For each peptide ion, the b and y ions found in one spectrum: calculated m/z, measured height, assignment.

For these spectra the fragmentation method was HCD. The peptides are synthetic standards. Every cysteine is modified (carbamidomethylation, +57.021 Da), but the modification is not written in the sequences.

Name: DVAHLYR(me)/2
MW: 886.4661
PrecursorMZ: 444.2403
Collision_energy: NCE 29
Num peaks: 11
189.135 210 y1
215.103 430 b2
286.140 30 b3
301.674 999 y4(2+)
337.193 779 y5(2+)
352.198 270 y2
386.727 110 y6(2+)
423.199 100 b4
465.282 679 y3
536.283 20 b5
602.341 529 y4

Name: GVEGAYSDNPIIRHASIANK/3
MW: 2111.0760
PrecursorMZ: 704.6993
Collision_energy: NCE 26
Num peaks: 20
147.113 30 y1
157.097 320 b2
261.156 20 y2
286.140 100 b3
332.193 30 y3
343.161 50 b4
414.198 120 b5
448.757 20 y8(2+)
532.309 30 y5
577.262 50 b6
603.346 10 y6
610.367 60 y11(2+)
667.389 170 y12(2+)
724.902 170 y13(2+)
768.418 559 y14(2+)
790.894 20 b15(2+)
849.950 999 y15(2+)
885.468 300 y16(2+)
913.979 899 y17(2+)
978.500 649 y18(2+)

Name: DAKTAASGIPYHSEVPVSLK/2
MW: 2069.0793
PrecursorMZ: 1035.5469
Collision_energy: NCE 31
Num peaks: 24
147.113 40 y1
315.166 120 b3
347.229 250 y3
416.214 140 b4
487.251 140 b5
543.350 899 y5
558.288 200 b6
642.419 140 y6
645.320 50 b7
702.342 90 b8
764.376 30 b15(2+)
815.426 410 b9
858.493 180 y8
905.952 50 b18(2+)
942.515 40 y18(2+)
978.033 100 y19(2+)
995.552 130 y9
1255.668 999 y11
1368.752 50 y12
1425.774 150 y13
1428.675 50 b14
1512.806 120 y14
1527.744 200 b15
1583.843 40 y15